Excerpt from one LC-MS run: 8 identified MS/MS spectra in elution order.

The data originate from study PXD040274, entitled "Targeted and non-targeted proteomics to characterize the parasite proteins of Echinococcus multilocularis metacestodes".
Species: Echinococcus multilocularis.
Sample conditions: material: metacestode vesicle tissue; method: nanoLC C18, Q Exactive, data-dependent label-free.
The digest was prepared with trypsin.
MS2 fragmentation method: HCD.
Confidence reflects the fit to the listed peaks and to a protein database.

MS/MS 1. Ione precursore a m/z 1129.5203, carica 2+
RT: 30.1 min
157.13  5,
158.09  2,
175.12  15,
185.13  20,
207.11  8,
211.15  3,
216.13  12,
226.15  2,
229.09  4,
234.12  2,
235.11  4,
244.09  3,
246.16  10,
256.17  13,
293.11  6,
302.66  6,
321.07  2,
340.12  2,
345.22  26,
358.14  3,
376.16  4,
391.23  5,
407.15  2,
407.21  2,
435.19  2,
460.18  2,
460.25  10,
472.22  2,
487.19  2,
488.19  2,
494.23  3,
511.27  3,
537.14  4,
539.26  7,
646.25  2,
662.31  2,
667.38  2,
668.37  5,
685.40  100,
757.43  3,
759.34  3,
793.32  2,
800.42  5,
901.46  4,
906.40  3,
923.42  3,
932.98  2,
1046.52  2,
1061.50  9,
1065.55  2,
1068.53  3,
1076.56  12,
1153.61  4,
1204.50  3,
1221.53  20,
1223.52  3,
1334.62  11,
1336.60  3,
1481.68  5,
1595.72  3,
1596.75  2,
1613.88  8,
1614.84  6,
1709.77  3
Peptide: LAAYENNFIC[Carbamidomethyl]C[Carbamidomethyl]TDPKDVAR via the M+1 peak
Conf.: 99%
Close rivals: none found
Chemical formula: C96H149N27O32S2
Bond coverage: 15 of 18
Order taken from the database: L1-A2, Y4-E5, P14-K15
Matched peaks: {"a_2+": 157.13, "y_1-NH3+": 158.09, "y_1+": 175.12, "b_2+": 185.13, "int. AY-CO": 207.11, "int. PK": 226.15, "int. NN": 229.09, "int. AY": 235.11, "int. EN": 244.09, "y_2+": 246.16, "b_3+": 256.17, "int. YE": 293.11, "int. C[Carbamidomethyl]C[Carbamidomethyl]": 321.07, "int. ENN-H2O": 340.12, "y_3+": 345.22, "int. ENN": 358.14, "int. NNF": 376.16, "int. YEN": 407.15, "int. AAYE": 435.19, "y_4+": 460.25, "int. C[Carbamidomethyl]C[Carbamidomethyl]TD": 537.14, "b_6+": 662.31, "y_6-H2O+": 667.38, "y_6-NH3+": 668.37, "y_6+": 685.40, "b_7-NH3+": 759.34, "y_7+": 800.42, "y_8+": 901.46, "b_8-NH3+": 906.40, "b_8+": 923.42, "y_9+": 1061.50, "y_10-NH3+": 1204.50, "y_10+": 1221.53, "y_11+": 1334.62, "y_12+": 1481.68, "y_13+": 1595.72, "y_14+": 1709.77}

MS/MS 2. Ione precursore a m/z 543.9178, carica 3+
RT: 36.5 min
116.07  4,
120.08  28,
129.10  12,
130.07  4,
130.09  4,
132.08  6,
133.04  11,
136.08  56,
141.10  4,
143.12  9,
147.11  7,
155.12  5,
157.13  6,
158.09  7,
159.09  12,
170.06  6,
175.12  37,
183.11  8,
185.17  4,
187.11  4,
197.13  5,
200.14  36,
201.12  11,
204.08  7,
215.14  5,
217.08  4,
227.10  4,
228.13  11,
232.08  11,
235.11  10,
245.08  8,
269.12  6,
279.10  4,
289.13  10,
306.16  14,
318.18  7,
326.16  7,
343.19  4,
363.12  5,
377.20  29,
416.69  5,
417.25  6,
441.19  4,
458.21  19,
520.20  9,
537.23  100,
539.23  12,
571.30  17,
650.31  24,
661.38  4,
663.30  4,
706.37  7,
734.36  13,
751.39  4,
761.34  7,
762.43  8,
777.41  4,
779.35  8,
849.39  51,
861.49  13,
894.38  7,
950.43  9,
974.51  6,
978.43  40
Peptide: WRDLYDEIC[Carbamidomethyl]AMR via the M+2 peak
Conf.: 99%
Close rivals: none found
Chemical formula: C70H106N20O21S2
Bond coverage: 10 of 11
Order taken from the database: W1-R2
Matched peaks: {"imm(C(cam))": 133.04, "imm(Y)": 136.08, "y_1-NH3+": 158.09, "imm(W)": 159.09, "y_1+": 175.12, "int. C[Carbamidomethyl]A-CO": 204.08, "int. DE-CO": 217.08, "int. C[Carbamidomethyl]A": 232.08, "int. DE": 245.08, "y_4++": 269.12, "int. YD": 279.10, "y_2-NH3+": 289.13, "y_2+": 306.16, "b_2-NH3+": 326.16, "b_2+": 343.19, "int. C[Carbamidomethyl]AM": 363.12, "y_3+": 377.20, "b_6-NH3++": 416.69, "b_3-NH3+": 441.19, "b_3+": 458.21, "y_4-NH3+": 520.20, "y_4+": 537.23, "b_4+": 571.30, "y_5+": 650.31, "a_5+": 706.37, "b_5+": 734.36, "y_6-H2O+": 761.34, "y_6+": 779.35, "b_6+": 849.39, "y_7+": 894.38, "a_7+": 950.43, "b_7+": 978.43}

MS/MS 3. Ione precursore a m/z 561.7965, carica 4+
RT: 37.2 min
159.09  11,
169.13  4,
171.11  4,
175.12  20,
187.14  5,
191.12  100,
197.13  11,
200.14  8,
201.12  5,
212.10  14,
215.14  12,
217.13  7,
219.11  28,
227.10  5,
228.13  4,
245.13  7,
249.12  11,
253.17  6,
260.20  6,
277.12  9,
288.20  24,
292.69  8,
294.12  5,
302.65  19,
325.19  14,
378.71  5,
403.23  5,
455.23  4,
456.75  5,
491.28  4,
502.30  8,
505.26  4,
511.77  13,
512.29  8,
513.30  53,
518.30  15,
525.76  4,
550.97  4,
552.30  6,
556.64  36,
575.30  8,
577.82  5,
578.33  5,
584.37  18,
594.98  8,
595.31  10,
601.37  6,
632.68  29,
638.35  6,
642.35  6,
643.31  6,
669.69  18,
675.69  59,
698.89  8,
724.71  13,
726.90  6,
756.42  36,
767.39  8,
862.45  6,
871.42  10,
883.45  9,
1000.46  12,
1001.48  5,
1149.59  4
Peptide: AFELDDRLEEIRPFLHSR via the M+1 peak
Conf.: 99%
Close rivals: none found
Chemical formula: C100H155N29O30
Bond coverage: 12 of 17
Order taken from the database: I11-R12, P13-S17
Matched peaks: {"y_1+": 175.12, "a_2+": 191.12, "b_2+": 219.11, "y_2-NH3+": 245.13, "int. FE-CO": 249.12, "int. FE": 277.12, "y_6++": 378.71, "y_8++": 513.30, "y_12+++": 518.30, "y_13+++": 556.64, "y_9++": 577.82, "y_14+++": 594.98, "y_14+++ isotope": 595.31, "y_15+++": 632.68, "y_10++": 642.35, "y_16+++": 675.69, "y_11++": 698.89, "y_17+++": 724.71, "y_6+": 756.42, "y_14-NH3++": 883.45}

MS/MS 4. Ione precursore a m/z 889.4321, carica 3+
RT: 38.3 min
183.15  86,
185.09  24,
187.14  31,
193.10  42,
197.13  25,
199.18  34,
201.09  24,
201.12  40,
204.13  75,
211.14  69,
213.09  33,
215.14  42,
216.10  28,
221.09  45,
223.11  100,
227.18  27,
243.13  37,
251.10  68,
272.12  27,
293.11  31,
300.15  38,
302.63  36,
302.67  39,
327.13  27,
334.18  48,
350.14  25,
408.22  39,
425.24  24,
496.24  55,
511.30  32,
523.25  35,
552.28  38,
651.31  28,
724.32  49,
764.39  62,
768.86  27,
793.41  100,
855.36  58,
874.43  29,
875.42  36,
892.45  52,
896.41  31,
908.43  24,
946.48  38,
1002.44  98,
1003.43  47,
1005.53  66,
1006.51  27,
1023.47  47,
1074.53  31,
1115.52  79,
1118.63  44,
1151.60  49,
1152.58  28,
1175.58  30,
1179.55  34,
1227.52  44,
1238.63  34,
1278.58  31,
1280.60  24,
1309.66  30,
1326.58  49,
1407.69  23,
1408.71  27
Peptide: SYLNTSSTDSITLTGVDDPSIYEGK via the M+3 peak
Conf.: 85%
Close rivals: something unlisted (prob. 15%)
Chemical formula: C114H179N27O46
Bond coverage: 8 of 24
Order taken from the database: S1-Y2, L3-L13, G15-V16, P19-I21, Y22-E23, G24-K25
Matched peaks: {"y_2+": 204.13, "a_2+": 223.11, "b_2+": 251.10, "y_4+": 496.24, "y_7+": 793.41, "y_8+": 908.43, "y_9+": 1023.47, "y_11+": 1179.55, "y_12+": 1280.60}

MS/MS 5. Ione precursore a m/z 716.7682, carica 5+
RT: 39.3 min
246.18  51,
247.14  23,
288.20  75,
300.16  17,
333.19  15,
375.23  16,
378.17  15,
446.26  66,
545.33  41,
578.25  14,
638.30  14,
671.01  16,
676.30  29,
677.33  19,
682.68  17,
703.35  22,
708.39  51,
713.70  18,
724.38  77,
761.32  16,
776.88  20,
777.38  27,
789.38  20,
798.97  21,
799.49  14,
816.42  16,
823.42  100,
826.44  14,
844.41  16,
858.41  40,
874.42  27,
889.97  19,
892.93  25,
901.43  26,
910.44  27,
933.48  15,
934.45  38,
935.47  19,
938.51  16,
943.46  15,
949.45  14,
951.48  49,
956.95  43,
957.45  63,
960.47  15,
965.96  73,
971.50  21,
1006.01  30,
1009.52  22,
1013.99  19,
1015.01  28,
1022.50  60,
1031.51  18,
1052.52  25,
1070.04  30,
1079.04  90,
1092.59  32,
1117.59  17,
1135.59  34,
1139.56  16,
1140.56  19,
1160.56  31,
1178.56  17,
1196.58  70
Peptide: LIGTASTTKHENLHQFYSQLIGSTQDYVAEVK via the M+1 peak
Conf.: 99%
Close rivals: none found
Chemical formula: C159H248N42O52
Bond coverage: 16 of 31
Order taken from the database: L1-Q15, V31-K32
Matched peaks: {"y_2+": 246.18, "int. VAE": 300.16, "y_3+": 375.23, "int. DYV": 378.17, "y_4+": 446.26, "y_5+": 545.33, "y_6+": 708.39, "b_15++": 816.42, "y_7+": 823.42, "b_16++": 889.97, "y_8-H2O+": 933.48, "y_8-NH3+": 934.45, "y_8+": 951.48, "b_17++": 971.50, "b_18-H2O++": 1006.01, "b_18++": 1015.01, "y_9+": 1052.52, "b_19-H2O++": 1070.04, "b_19++": 1079.04, "b_20++": 1135.59, "y_10+": 1139.56, "y_10+ isotope": 1140.56, "y_11-H2O+": 1178.56, "y_11+": 1196.58}

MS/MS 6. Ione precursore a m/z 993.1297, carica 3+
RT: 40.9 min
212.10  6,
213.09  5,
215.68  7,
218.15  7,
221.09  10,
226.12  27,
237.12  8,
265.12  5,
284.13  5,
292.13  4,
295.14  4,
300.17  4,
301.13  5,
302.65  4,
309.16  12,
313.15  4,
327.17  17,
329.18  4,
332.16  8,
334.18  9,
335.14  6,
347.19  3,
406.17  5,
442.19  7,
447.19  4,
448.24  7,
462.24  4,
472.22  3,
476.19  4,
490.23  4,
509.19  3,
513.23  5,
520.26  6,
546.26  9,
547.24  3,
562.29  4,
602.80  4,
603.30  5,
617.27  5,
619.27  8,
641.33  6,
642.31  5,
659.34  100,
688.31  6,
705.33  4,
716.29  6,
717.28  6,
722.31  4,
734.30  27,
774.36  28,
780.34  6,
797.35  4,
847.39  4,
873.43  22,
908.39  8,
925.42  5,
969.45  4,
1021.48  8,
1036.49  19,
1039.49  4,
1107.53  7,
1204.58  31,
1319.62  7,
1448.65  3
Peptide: GYIWNYGALPQTYEDPAYVDPNTEAK via the M+2 peak
Conf.: 95%
Close rivals: none found
Chemical formula: C137H191N31O44
Bond coverage: 18 of 25
Order taken from the database: G1-Y2, N5-Y6, G7-A8, P10-Y13, A25-K26
Matched peaks: {"int. PN": 212.10, "int. DP": 213.09, "y_2+": 218.15, "b_2+": 221.09, "int. PQ": 226.12, "int. TY-CO": 237.12, "int. TY": 265.12, "int. YGA": 292.13, "int. PNT-H2O": 295.14, "int. IW": 300.17, "int. WN": 301.13, "int. PQT-H2O": 309.16, "int. PNT": 313.15, "int. PQT": 327.17, "y_3-H2O+": 329.18, "int. PAY": 332.16, "b_3+": 334.18, "int. NYG": 335.14, "y_3+": 347.19, "int. NYGA": 406.17, "int. PNTE": 442.19, "int. DPAY": 447.19, "y_4+": 448.24, "int. PQTY": 490.23, "int. TYED": 509.19, "int. PNTEA": 513.23, "b_4+": 520.26, "int. PAYVD": 546.26, "y_5+": 562.29, "y_11++": 602.80, "y_11++ isotope": 603.30, "b_5-NH3+": 617.27, "int. PQTYE": 619.27, "y_6-H2O+": 641.33, "y_6-NH3+": 642.31, "y_6+": 659.34, "int. PQTYED": 734.30, "y_7+": 774.36, "b_6-NH3+": 780.34, "b_6+": 797.35, "y_8+": 873.43, "b_8-NH3+": 908.39, "b_8+": 925.42, "y_17++": 969.45, "b_9-NH3+": 1021.48, "y_9+": 1036.49, "y_10+": 1107.53, "y_11+": 1204.58, "y_12+": 1319.62, "y_13+": 1448.65}

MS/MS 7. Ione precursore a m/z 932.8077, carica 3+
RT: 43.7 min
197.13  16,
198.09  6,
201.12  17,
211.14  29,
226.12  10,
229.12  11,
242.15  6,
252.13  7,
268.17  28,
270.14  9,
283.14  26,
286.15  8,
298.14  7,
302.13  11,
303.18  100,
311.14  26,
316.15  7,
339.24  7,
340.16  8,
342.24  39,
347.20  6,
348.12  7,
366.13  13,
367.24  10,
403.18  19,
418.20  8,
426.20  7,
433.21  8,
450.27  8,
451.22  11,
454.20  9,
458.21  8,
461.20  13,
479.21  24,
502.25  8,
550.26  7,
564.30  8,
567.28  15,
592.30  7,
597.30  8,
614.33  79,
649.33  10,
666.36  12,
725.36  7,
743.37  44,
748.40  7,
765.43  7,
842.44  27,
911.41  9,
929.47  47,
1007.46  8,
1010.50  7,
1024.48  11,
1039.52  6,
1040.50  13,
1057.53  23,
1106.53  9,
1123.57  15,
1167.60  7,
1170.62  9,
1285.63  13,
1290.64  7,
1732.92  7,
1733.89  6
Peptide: YFFPQNNLVVTSVDIQSVEPVDQR via the M+2 peak
Conf.: 99%
Close rivals: none found
Chemical formula: C126H192N32O40
Bond coverage: 13 of 23
Order taken from the database: Y1-F2, P4-N7, V9-V13, P20-V21, Q23-R24
Matched peaks: {"int. PV": 197.13, "int. VT": 201.12, "int. PQ": 226.12, "int. DI": 229.12, "int. IQ": 242.15, "a_2+": 283.14, "y_2-NH3+": 286.15, "int. SVE-H2O": 298.14, "int. SVD": 302.13, "y_2+": 303.18, "b_2+": 311.14, "int. SVE": 316.15, "int. PQN": 340.16, "int. TSVD": 403.18, "y_3+": 418.20, "int. PQNN": 454.20, "b_3+": 458.21, "int. PQNNL": 567.28, "y_5-NH3+": 597.30, "y_5+": 614.33, "int. PQNNLV": 666.36, "y_6-H2O+": 725.36, "y_6+": 743.37, "y_7+": 842.44, "b_7+": 911.41, "y_8+": 929.47, "b_8-NH3+": 1007.46, "b_8+": 1024.48, "y_9-H2O+": 1039.52, "y_9-NH3+": 1040.50, "y_9+": 1057.53, "b_9-NH3+": 1106.53, "y_10+": 1170.62, "y_11+": 1285.63}

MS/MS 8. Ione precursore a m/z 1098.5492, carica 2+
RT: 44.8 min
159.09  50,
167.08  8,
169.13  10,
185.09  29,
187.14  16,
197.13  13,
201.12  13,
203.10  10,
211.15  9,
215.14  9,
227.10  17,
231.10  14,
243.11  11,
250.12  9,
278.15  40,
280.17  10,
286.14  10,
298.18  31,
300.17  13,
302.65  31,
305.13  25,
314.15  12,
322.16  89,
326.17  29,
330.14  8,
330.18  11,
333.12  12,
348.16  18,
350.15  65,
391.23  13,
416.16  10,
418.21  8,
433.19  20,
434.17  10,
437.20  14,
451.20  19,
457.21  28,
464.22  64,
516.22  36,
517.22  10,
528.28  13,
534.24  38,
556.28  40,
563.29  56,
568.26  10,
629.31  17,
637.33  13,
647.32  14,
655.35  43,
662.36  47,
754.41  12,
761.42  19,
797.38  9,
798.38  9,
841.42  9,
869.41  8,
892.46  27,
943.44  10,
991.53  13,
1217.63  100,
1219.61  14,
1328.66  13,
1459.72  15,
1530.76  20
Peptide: WYTTIANQPEVMVVVGEMK via the M+1 peak
Conf.: 99%
Close rivals: none found
Chemical formula: C99H155N23O29S2
Bond coverage: 12 of 18
Order taken from the database: W1-Y2, T4-I5, N7-Q8, P9-E10, G16-E17, M18-K19
Matched peaks: {"imm(W)": 159.09, "int. TT-H2O": 185.09, "int. TI-CO": 187.14, "int. TI-H2O": 197.13, "int. TT": 203.10, "int. TI": 215.14, "int. PE": 227.10, "int. NQ": 243.11, "y_2+": 278.15, "int. VGE": 286.14, "int. ANQ": 314.15, "a_2+": 322.16, "int. PEV": 326.17, "int. VMV": 330.18, "b_2+": 350.15, "b_3-H2O+": 433.19, "b_3+": 451.20, "int. PEVM": 457.21, "y_4+": 464.22, "b_4-H2O+": 534.24, "int. PEVMV": 556.28, "y_5+": 563.29, "b_5-H2O+": 647.32, "int. PEVMVV": 655.35, "y_6+": 662.36, "y_7+": 761.42, "y_8+": 892.46, "y_9+": 991.53, "y_11+": 1217.63, "y_12-NH3+": 1328.66, "y_13+": 1459.72, "y_14+": 1530.76}